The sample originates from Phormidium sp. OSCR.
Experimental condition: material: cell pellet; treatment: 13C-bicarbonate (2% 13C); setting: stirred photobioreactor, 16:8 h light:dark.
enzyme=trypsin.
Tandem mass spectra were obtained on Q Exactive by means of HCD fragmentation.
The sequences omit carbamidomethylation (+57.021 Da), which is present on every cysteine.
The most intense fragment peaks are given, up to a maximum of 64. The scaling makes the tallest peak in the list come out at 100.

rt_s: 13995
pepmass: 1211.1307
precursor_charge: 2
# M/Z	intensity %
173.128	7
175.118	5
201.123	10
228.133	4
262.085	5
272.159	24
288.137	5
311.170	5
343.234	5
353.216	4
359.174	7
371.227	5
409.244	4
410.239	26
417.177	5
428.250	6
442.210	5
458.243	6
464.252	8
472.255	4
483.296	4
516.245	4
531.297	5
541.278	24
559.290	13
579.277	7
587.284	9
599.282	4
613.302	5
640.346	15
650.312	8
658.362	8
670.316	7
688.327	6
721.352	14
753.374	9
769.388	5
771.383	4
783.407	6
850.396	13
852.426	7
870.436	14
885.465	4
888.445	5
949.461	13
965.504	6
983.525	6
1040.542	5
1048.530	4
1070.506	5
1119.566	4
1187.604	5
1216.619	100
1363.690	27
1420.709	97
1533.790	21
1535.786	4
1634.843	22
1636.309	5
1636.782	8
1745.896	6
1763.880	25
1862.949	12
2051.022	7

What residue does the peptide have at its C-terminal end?
K = lysine.

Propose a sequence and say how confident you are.
  SIAVGMVETLGFPAVVEAADAM[+15.9949]VK 0.85
  SIAVGMVETLGFPAVVEAADSMVK 0.05

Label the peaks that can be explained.
173.13 (a2), 201.12 (b2), 228.13 (internal AVG), 272.16 (b3), 288.14 (internal VGM), 343.23 (a4), 353.22 (b4-H2O), 359.17 (internal AVGM), 371.23 (b4), 410.24 (b5-H2O), 417.18 (internal GMVE), 428.25 (b5), 464.25 (y4), 531.30 (a6), 541.28 (b6-H2O), 559.29 (b6), 579.28 (y5), 640.35 (b7-H2O), 650.31 (y6), 658.36 (b7), 721.35 (y7), 769.39 (b8-H2O), 850.40 (y8), 870.44 (b9-H2O), 885.47 (y9-CH4SO), 888.45 (b9), 949.46 (y9), 983.53 (b10-H2O), 1040.54 (b11-H2O), 1048.53 (y10), 1119.57 (y11), 1187.60 (b12-H2O), 1216.62 (y12), 1363.69 (y13), 1420.71 (y14), 1533.79 (y15), 1634.84 (y16), 1763.88 (y17), 1862.95 (y18), 2051.02 (y20)

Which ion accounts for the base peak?
m/z 1216.619 = y12; the last 12 residues (PAVVEAADAMVK), charge 1+.

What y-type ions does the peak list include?
y4, y5, y6, y7, y8, y9, y10, y11, y12, y13, y14, y15, y16, y17, y18 and y20.

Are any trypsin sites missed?
Missed cleavages: none.